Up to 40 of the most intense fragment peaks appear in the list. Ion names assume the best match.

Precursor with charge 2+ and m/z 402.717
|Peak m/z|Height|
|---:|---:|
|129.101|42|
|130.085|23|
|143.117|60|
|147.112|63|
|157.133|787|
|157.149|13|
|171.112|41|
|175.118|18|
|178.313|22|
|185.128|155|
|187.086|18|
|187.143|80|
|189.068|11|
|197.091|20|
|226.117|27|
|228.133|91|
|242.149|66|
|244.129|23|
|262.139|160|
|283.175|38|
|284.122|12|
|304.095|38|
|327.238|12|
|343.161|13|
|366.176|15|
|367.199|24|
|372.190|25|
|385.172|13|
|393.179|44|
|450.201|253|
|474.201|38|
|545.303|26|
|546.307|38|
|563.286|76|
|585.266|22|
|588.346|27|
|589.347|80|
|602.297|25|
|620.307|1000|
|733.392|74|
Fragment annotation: 147.112 is y1 +K, 262.139 is y2 +D, 393.179 is y3 +M, 450.201 is y4 +G, 563.286 is y5 +L, 620.307 is y6 +G, 733.392 is y7 +L, 367.199 is y7^2, 185.128 is b2 +AL, 242.149 is b3 +G, 129.101 is y1-18, 130.085 is y1-17, 244.129 is y2-18, 602.297 is y6-18, 157.133 is a2, 143.117 is internal LG-28, 171.112 is internal LG, 189.068 is internal GM, 228.133 is internal GLG, 304.095 is internal GMD
Match: ALGLGMDK [99%]
Formula: C34H61N9O11S
Calculated monoisotopic mass: 803.4211 Da
Backbone bonds with an ion: 7 of 7
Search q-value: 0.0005
Neutral mass: 803.419 Da
Order not shown by the fragments: none

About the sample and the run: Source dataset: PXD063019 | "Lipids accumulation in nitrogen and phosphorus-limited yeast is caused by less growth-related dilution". The study covers Yarrowia lipolytica and Rhodotorula toruloides. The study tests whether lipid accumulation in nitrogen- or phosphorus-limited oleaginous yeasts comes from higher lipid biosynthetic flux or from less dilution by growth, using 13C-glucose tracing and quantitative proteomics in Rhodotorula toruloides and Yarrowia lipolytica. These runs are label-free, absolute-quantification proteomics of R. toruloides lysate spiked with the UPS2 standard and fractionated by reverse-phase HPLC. Sample conditions: strain: IFO0880; material: cells; method: label-free data-dependent acquisition, Orbitrap Fusion Lumos. The protein sample was treated with trypsin for digestion. Peptides were fragmented with HCD.